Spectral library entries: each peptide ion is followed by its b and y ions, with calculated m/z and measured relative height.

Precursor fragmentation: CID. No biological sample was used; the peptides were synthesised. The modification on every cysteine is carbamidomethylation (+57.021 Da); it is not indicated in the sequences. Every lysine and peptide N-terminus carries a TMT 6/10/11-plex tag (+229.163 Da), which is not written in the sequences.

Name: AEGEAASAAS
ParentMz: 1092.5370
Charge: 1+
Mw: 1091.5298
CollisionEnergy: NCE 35
mz: [430.250,487.271,616.314,687.351,758.388,845.420,916.457,987.494]
intensity: [0.09,0.02,0.32,0.46,0.49,0.44,0.48,1.00]
label: ["b2","b3","b4","b5","b6","b7","b8","b9"]

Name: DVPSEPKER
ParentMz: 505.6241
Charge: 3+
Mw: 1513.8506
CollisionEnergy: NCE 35
mz: [175.119,345.197,379.740,444.266,487.777,536.303,585.838,606.355,628.350,670.877,757.393,758.472,854.446]
intensity: [0.12,0.16,1.00,0.18,0.12,0.08,0.27,0.05,0.05,0.61,0.29,0.11,0.01]
label: ["y1","b1","y4++","b2","y6++","y7++","y8++","b7++","b4","b8++","b5","y4","b6"]

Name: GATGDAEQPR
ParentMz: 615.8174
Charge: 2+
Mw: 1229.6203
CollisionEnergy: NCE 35
mz: [175.119,272.172,287.192,358.229,400.230,459.276,516.298,529.273,600.310,631.325,702.362,715.337,772.358,831.405,873.406,944.443,959.463,1056.516]
intensity: [0.01,0.04,0.03,0.04,0.16,0.04,0.06,0.04,1.00,0.74,0.10,0.02,0.06,0.29,0.05,0.04,0.25,0.06]
label: ["y1","y2","b1","b2","y3","b3","b4","y4","y5","b5","b6","y6","y7","b7","y8","y9","b8","b9"]

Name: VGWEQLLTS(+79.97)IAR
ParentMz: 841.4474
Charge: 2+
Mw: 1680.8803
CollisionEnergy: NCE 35
mz: [246.156,329.239,359.240,370.689,386.260,427.231,491.260,526.238,555.781,572.339,627.286,648.821,677.332,701.382,740.370,829.441,853.454,942.525,981.513,1055.609,1110.555,1156.656,1296.635,1323.655,1353.656,1436.739,1507.776]
intensity: [0.13,0.36,0.42,0.06,0.21,0.07,0.09,0.22,0.11,0.41,0.20,0.25,0.21,1.00,0.38,0.29,0.21,0.53,0.11,0.86,0.11,0.35,0.10,0.06,0.31,0.03,0.35]
label: ["y2","b1","y3","y6++","b2","y7++","y8++","y4","y9++","b3","y5","y10++","y11++","b4","y6","b5","y7","b6","y8","b7","y9","b8","y10","b9","y11","b10","b11"]

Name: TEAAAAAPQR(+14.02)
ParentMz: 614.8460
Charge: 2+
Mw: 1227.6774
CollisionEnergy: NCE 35
mz: [189.135,314.182,317.193,331.218,349.701,414.246,449.741,460.260,485.283,531.298,556.320,602.335,627.357,673.372,698.394,744.409,769.432,815.446,898.474,912.499,1040.557]
intensity: [0.11,0.02,0.02,0.13,0.01,0.14,0.01,0.41,0.18,0.26,0.19,0.25,0.16,0.38,0.24,0.63,0.43,1.00,0.23,0.02,0.21]
label: ["y1","y6++","y2","b1","y7++","y3","y9++","b2","y4","b3","y5","b4","y6","b5","y7","b6","y8","b7","y9","b8","b9"]

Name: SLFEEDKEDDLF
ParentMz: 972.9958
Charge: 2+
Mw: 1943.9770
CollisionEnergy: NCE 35
mz: [317.202,430.286,577.355,654.366,706.397,718.887,776.401,833.914,835.440,890.456,950.467,995.525,1110.552,1239.594,1368.637,1515.705,1628.789]
intensity: [0.03,0.04,0.04,0.03,0.08,0.09,0.41,1.00,0.09,0.35,0.36,0.18,0.04,0.05,0.03,0.05,0.02]
label: ["b1","b2","b3","b7++","b4","b8++","b9++","b10++","b5","b11++","b6","y6","y7","y8","y9","y10","y11"]

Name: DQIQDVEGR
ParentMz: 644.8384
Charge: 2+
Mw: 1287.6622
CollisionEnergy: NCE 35
mz: [230.629,232.140,345.197,361.183,460.251,473.256,575.278,586.340,703.337,714.398,816.421,829.425,928.494,944.480,1057.536,1114.558]
intensity: [0.03,0.21,0.18,0.02,0.75,0.12,0.04,0.12,0.05,0.10,0.07,1.00,0.15,0.15,0.36,0.07]
label: ["y4++","y2","b1","y3","y4","b2","y5","b3","y6","b4","y7","b5","b6","y8","b7","b8"]

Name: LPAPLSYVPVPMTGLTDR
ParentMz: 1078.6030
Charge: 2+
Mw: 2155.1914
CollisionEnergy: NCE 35
mz: [343.254,440.307,511.344,561.299,608.397,662.347,721.481,793.387,808.513,823.435,890.440,907.479,971.576,989.508,1070.645,1086.561,1167.698,1185.630,1266.766,1348.693,1435.725,1494.859,1548.809,1595.907,1645.862,1716.899,1813.952,1982.087]
intensity: [0.27,0.04,0.20,0.03,0.01,0.02,0.11,0.02,0.12,0.04,0.41,0.09,0.33,0.04,0.04,1.00,0.02,0.27,0.22,0.14,0.22,0.01,0.02,0.01,0.34,0.04,0.94,0.09]
label: ["b1","b2","b3","y5","b4","y6","b5","y7","b6","y15++","y8","y17++","b7","y9","b8","y10","b9","y11","b10","y12","y13","b12","y14","b13","y15","y16","y17","b17"]

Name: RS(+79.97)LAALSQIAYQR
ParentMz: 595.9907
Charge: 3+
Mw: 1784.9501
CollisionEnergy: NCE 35
mz: [175.119,193.639,277.138,303.178,325.685,333.681,369.199,386.271,389.714,404.718,433.230,461.260,466.241,489.772,504.776,525.291,537.278,553.270,560.809,568.805,617.351,625.347,650.362,660.866,700.850,737.391,742.397,778.421,806.427,808.428,865.453,921.512,978.537,1049.574,1120.611,1233.695]
intensity: [0.02,0.04,0.11,0.04,0.02,0.10,0.49,0.04,0.01,1.00,0.03,0.60,0.27,0.03,0.06,0.02,0.63,0.07,0.07,0.33,0.02,0.45,0.41,0.52,0.02,0.06,0.09,0.26,0.19,0.11,0.47,0.05,0.25,0.19,0.05,0.03]
label: ["y1","b1++","b2++","y2","y5++","b3++","b4++","b1","y6++","b5++","y7++","b6++","y3","y8++","b7++","y9++","y4","b2","y10++","b8++","y11++","b9++","y5","b10++","y12++","b4","b11++","y6","b12++","b5","y7","b6","y8","y9","y10","y11"]

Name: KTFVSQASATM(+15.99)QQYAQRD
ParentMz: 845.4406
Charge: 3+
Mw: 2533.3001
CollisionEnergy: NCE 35
mz: [290.146,418.204,467.810,489.242,511.326,575.355,587.428,610.874,614.275,652.305,654.390,657.791,688.476,689.908,693.309,740.432,757.339,780.363,800.855,813.950,877.979,908.422,934.613,942.008,1021.645,1023.540,1055.458,1059.059,1123.088,1149.703,1156.505,1220.740,1227.542,1307.772,1314.574,1378.809,1385.611]
intensity: [0.07,0.15,0.11,0.22,0.11,0.37,0.07,0.52,0.04,0.26,0.41,0.04,0.04,0.19,0.07,0.19,0.04,0.33,0.67,1.00,0.15,0.15,0.07,0.19,0.07,0.30,0.07,0.19,0.15,0.07,0.19,0.07,0.07,0.04,0.11,0.07,0.04]
label: ["y2","y3","b4++","y4","b5++","b6++","b1","b7++","y10++","y5","b8++","y11++","b2","b9++","y12++","b10++","y13++","y6","y14++","b11++","b12++","y7","b4","b13++","b5","b14++","y8","b15++","b16++","b6","y9","b7","y10","b8","y11","b9","y12"]

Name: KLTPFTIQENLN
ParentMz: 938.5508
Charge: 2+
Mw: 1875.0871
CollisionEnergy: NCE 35
mz: [573.868,587.428,617.289,630.410,694.439,700.512,730.373,758.961,801.560,815.982,831.421,872.524,898.613,1045.681,1075.542,1146.729,1176.589,1259.813,1387.871,1516.914]
intensity: [0.04,0.06,0.02,0.08,0.25,0.07,0.01,0.22,0.28,0.98,0.02,1.00,0.03,0.07,0.07,0.06,0.01,0.15,0.05,0.02]
label: ["b6++","b1","y5","b7++","b8++","b2","y6","b9++","b3","b10++","y7","b11++","b4","b5","y9","b6","y10","b7","b8","b9"]

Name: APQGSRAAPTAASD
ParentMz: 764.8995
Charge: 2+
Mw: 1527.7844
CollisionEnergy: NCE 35
mz: [301.207,398.260,449.259,464.199,473.733,484.777,526.319,533.304,561.251,566.273,583.340,614.799,619.346,632.289,654.865,670.372,698.381,703.326,826.473,859.427,897.510,946.459,968.547,1003.480,1131.539,1166.648,1228.592,1237.685]
intensity: [0.36,0.02,0.04,0.02,0.01,0.12,0.07,0.03,0.19,0.03,0.20,0.15,0.46,0.18,0.80,0.09,1.00,0.11,0.07,0.03,0.04,0.03,0.19,0.08,0.02,0.02,0.84,0.02]
label: ["b1","b2","b7++","y5","y10++","b8++","b3","b9++","y6","y12++","b4","y13++","b11++","y7","b12++","b5","b13++","y8","b6","y9","b7","y10","b8","y11","y12","b10","y13","b11"]

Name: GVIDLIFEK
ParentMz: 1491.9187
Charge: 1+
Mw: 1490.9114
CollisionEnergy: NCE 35
mz: [499.344,505.318,614.371,652.387,727.455,765.471,840.539,878.555,987.608,993.582,1106.666,1116.650,1205.734]
intensity: [0.05,0.09,1.00,0.46,0.59,0.16,0.86,0.89,0.50,0.23,0.15,0.73,0.08]
label: ["b3","y2","b4","y3","b5","y4","b6","y5","b7","y6","y7","b8","y8"]